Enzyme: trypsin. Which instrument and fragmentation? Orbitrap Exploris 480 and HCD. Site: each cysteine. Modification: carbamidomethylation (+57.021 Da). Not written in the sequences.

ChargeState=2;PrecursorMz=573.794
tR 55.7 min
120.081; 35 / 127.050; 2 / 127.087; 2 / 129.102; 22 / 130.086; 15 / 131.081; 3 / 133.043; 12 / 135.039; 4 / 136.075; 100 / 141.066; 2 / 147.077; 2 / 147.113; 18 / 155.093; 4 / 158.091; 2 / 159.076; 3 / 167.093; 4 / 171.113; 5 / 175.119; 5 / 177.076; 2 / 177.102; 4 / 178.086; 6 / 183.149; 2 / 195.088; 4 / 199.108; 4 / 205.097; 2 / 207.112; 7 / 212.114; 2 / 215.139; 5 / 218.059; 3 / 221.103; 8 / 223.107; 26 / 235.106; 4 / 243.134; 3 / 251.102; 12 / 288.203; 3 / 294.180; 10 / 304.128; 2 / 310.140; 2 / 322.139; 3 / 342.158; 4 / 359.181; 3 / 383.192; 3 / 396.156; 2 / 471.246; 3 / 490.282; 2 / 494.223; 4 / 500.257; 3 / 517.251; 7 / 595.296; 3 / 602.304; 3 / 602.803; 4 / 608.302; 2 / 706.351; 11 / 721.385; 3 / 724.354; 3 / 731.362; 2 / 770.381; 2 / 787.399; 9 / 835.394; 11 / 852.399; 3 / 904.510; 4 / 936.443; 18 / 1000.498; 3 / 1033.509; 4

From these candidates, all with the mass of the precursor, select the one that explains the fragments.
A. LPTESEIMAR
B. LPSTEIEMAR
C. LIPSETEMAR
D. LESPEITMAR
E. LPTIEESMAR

Option A. b and y ions matched to peaks: 8 for A, 5 for B, 4 for C, 5 for D and 6 for E.

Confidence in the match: confident, 99%
Fragment assignments:
158.091: y1-NH3+
175.119: y1+
183.149: a2+
294.180: b3-H2O+
490.282: y4+
517.251: y9++
602.304: y5-NH3+
706.351: y6+
770.381: b7+
835.394: y7+
936.443: y8+
1033.509: y9+